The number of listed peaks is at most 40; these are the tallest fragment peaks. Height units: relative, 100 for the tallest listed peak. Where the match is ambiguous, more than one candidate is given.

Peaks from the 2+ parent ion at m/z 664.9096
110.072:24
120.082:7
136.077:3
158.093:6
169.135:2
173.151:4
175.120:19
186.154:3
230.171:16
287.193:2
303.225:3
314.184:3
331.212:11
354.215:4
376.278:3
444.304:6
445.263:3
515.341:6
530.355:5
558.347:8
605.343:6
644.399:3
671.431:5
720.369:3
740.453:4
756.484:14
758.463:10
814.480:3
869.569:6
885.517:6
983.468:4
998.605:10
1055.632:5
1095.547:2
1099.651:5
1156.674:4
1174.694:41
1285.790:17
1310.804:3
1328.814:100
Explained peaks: 175.120 y1 +R, 814.480 y7, 885.517 y8 +A, 444.304 b2 +(+229.16)-TL, 515.341 b3 +A, 756.484 b5 +QL, 869.569 b6 +L, 998.605 b7 +E, 1055.632 b8 +G, 158.093 y1-NH3, 314.184 y3-NH3, 303.225 a1, 1328.814 parent, 230.171 whole tag
Call: (+229.16)-TLAQLLEGVR (very high, 99%)
Modified residues: a TMT 6/10/11-plex tag on the N-terminus | Molecular formula: C56[13C]4H106N15[15N]O17 | Calculated mass: 1327.8026 Da | Error: +1.5 ppm | Matched intensity: 52% | Backbone bonds with an ion: 7 of 9 | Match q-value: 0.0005 | Organism: Cupriavidus necator | Measured neutral mass: 1327.805 Da

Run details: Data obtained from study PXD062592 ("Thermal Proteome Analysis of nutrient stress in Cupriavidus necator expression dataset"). The sample was obtained from Cupriavidus necator H16. Experimental condition: strain: H16; material: cells. Digestion was done with trypsin. Data acquired on Q Exactive. Processing: isotope clusters collapsed and converted to charge 1; other peaks left as measured.